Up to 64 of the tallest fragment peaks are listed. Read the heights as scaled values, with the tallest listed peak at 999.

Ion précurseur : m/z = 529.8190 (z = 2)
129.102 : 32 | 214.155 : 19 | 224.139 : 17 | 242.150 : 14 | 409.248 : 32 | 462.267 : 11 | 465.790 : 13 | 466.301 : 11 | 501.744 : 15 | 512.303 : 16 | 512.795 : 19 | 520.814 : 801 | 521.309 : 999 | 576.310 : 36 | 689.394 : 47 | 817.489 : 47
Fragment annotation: 214.155 a2; 224.139 b2-H2O; 242.150 b2; 409.248 y7++; 462.267 y4; 465.790 y8++; 466.301 b4-NH3; 520.814 precursor-H2O++; 521.309 precursor-NH3++; 576.310 y5; 689.394 y6; 817.489 y7
Potential peptides:
- QLKLNSVTR | almost certain
Mods: none
Theoretical neutral mass: 1057.6244 Da
Explained intensity: 96%
Order not shown by the fragments: S6-R9

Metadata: Fragmented using HCD. Sample: chemically synthesised peptides.